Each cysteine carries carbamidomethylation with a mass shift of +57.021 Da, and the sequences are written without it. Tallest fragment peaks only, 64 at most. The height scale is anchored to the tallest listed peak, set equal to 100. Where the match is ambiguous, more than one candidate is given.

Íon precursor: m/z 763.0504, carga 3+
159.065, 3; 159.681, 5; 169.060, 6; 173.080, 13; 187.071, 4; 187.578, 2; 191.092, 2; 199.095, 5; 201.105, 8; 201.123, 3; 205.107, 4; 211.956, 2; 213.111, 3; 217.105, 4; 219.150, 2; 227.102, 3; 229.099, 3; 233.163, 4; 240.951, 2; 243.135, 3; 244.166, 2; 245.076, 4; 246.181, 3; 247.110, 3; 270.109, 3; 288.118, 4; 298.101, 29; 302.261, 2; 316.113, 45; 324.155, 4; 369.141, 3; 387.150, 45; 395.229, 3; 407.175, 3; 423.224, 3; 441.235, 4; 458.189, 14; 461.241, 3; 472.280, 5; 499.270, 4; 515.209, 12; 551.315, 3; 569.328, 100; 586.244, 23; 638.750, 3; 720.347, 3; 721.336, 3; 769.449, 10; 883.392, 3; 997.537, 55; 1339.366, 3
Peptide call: (fo)-GTEAAGAMFLEAIPMSIPPEVK
Reliability: 90%
Formula: C102H163N23O32S2; Theoretical neutral mass: 2286.1276 Da; Precursor error: +0.8 ppm; Backbone bonds with an ion: 11 of 21; Protein's organism: Homo sapiens; Precursor neutral mass: 2286.129 Da
Labelled peaks:
b2-18: 169.060
b2: 187.071
int PM-28: 201.105
int SI: 201.123
int PE: 227.102
int PM: 229.099
int LE: 243.135
y2: 246.181
a3: 288.118
b3-18: 298.101
b3: 316.113
int PPE: 324.155
b4-18: 369.141
b4: 387.150
int SIPP: 395.229
int GAMF: 407.175
int PPEV: 423.224
b5: 458.189
int FLEA: 461.241
y4: 472.280
y9^2: 499.270
b6: 515.209
y5-18: 551.315
y5: 569.328
b7: 586.244
y7: 769.449
y9: 997.537

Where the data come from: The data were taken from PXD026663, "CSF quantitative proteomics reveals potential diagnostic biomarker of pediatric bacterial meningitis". Material from Homo sapiens was analysed. The sample: material: cerebrospinal fluid. Protein digestion was performed with trypsin. The data come from Q Exactive. The software merged each recognised isotope cluster into one peak at charge 1.